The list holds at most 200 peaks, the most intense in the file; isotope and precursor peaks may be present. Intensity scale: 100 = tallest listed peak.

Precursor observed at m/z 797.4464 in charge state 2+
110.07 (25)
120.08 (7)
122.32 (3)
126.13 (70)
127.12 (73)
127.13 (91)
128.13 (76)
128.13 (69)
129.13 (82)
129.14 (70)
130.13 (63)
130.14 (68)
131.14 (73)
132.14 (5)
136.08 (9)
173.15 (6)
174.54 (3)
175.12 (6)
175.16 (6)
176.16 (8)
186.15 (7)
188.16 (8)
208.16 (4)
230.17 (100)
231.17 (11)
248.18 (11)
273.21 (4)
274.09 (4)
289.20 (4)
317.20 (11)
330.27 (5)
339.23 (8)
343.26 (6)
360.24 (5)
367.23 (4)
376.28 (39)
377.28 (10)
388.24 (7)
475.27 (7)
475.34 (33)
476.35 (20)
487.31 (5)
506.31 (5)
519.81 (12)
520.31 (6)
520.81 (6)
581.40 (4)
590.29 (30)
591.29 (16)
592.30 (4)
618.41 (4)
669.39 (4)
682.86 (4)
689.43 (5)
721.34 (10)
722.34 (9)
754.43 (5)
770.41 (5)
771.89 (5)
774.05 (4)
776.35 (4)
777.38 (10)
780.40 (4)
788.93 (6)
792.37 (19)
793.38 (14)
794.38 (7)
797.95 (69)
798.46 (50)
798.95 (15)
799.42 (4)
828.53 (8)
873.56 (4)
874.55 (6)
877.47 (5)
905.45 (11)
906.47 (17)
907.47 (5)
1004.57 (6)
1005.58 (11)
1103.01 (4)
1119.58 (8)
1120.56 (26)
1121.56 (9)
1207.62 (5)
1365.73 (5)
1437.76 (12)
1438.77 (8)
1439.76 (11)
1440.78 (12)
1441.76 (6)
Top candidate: (tmt)-SASN(deam)MAIVDVK(tmt) 0.98
Modifications: a TMT 6/10/11-plex tag on the N-terminus, deamidation on N4 and a TMT 6/10/11-plex tag on K11
Precursor error: -4.2 ppm
Cleavages seen: 9 of 10
Order taken from the database: V8-D9
Interpreted peaks: 376.28 y1; 475.34 y2; 689.43 y4; 873.56 y6; 317.20 b1; 388.24 b2; 475.27 b3; 590.29 b4; 721.34 b5; 792.37 b6; 905.45 b7; 1119.58 b9; 289.20 a1; 360.24 a2; 877.47 a7; 788.93 precursor-NH3++; 230.17 whole tag; 126.13 reporter; 127.12 reporter; 127.13 reporter; 128.13 reporter; 128.13 reporter; 129.13 reporter; 129.14 reporter; 130.13 reporter; 130.14 reporter; 131.14 reporter; 132.14 reporter iso1; 231.17 whole tag iso1; 377.28 y1 iso1; 476.35 y2 iso1; 591.29 b4 iso1; 722.34 b5 iso1; 793.38 b6 iso1; 794.38 b6 iso2

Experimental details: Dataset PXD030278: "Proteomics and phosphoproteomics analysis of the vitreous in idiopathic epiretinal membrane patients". The biological material was derived from Homo sapiens. Sample conditions: material: vitreous humor. Proteolytic enzyme: trypsin. Instrument: Orbitrap Exploris 480; fragmentation: HCD.